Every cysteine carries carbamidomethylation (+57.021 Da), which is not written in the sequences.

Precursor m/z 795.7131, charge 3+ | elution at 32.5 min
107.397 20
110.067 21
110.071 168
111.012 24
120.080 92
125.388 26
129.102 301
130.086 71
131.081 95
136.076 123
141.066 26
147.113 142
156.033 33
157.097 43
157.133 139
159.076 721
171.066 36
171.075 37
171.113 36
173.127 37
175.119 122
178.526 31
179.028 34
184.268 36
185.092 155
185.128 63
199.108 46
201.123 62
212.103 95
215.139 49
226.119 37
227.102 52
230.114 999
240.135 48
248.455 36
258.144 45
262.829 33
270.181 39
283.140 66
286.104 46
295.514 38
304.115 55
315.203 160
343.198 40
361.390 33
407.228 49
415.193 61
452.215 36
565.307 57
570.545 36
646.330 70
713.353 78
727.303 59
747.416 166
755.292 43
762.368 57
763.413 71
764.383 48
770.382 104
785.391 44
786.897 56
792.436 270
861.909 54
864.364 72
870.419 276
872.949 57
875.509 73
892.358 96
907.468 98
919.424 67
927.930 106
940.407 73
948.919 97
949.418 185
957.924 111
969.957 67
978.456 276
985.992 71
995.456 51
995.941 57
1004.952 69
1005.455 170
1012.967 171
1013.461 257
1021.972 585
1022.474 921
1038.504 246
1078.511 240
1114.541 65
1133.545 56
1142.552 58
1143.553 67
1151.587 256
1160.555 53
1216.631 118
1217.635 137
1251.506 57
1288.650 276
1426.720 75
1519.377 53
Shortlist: {"TGAISTDAENHHLMDNLRFDK": "99%"}
Formula: C100H157N31O35S; Calculated monoisotopic mass: 2384.1179 Da; Bonds covered: 16 of 20; Neutral mass: 2384.117 Da; Order taken from the database: A8-E9, N16-L17, R18-D20
Peaks accounted for: 110.071 = immonium H, 120.080 = immonium F, 129.102 = y(1)-H2O, 130.086 = y(1)-NH3, 131.081 = a(2), 141.066 = b(2)-H2O, 147.113 = y(1), 157.133 = internal-AI-CO, 159.076 = b(2), 173.127 = internal-IS-CO, 185.128 = internal-AI, 201.123 = internal-IS, 212.103 = b(3)-H2O, 230.114 = b(3), 286.104 = internal-STD-H2O, 304.115 = internal-STD, 315.203 = a(4), 343.198 = b(4), 565.307 = y(4), 713.353 = y(11) 2+, 770.382 = y(12) 2+, 792.436 = y(6), 861.909 = y(14)-NH3 2+, 870.419 = y(14) 2+, 907.468 = y(7), 919.424 = y(15)-NH3 2+, 927.930 = y(15) 2+, 978.456 = y(16) 2+, 1012.967 = y(17)-H2O 2+, 1013.461 = y(17)-NH3 2+, 1021.972 = y(17) 2+, 1022.474 = y(17) 2+ M+1, 1038.504 = y(8), 1078.511 = y(18) 2+, 1133.545 = y(20)-H2O 2+, 1142.552 = y(20) 2+, 1151.587 = y(9), 1288.650 = y(10)

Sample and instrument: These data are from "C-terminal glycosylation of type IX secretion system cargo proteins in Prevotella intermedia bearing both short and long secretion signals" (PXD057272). The sample under study is from Prevotella intermedia ATCC 25611 = DSM 20706. Recorded for this sample: strain: ATCC 25611; medium: brain-heart infusion and tryptic soy broth with hemin, vitamin K and cysteine; time: 24 h growth. Digested with trypsin. Spectrometer: Orbitrap Fusion Lumos.